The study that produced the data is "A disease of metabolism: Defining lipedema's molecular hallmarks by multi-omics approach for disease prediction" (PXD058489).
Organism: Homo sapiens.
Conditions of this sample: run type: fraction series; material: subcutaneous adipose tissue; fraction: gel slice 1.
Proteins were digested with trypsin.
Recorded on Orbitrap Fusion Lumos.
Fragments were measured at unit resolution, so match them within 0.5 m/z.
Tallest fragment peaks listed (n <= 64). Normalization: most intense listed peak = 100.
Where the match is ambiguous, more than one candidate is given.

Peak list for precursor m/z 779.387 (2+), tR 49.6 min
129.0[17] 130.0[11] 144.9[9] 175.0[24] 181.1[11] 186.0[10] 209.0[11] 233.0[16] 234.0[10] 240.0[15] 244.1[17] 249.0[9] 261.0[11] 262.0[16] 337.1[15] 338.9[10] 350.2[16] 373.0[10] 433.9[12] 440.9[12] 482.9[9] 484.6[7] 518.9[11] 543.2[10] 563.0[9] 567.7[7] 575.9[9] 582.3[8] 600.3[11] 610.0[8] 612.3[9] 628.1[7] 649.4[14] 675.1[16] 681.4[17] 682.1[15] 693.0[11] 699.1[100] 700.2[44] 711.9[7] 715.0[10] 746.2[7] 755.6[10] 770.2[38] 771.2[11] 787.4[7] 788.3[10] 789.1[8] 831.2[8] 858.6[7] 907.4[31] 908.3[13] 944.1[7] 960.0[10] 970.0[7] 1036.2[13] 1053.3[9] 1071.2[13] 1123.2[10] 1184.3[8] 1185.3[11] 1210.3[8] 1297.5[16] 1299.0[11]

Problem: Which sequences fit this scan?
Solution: {"IFSSSEHAPPAATSR": "confident"}

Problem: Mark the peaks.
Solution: 699.1 (y(7)), 700.2 (y(7) isotope), 907.4 (y(9)), 175.0 (y(1)), 262.0 (y(2)), 233.0 (a(2)), 1297.5 (y(13)), 350.2 (y(7)^2+), 682.1 (y(7)-17), 649.4 (y(13)^2+), 1036.2 (y(10)), 908.3 (y(9) isotope), 433.9 (y(4)), 518.9 (y(10)^2+), 261.0 (b(2)), 788.3 (b(7)), 1123.2 (y(11)), 1053.3 (b(10)), 1210.3 (y(12))

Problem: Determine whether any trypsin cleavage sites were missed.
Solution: None.

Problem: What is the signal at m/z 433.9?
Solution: It is y(4) at m/z 433.9: the last 4 residues (ATSR), charge 1+.

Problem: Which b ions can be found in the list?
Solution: b2, b7 and b10.

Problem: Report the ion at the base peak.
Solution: The ion y(7) accounts for m/z 699.1: the last 7 residues (PPAATSR), charge 1+.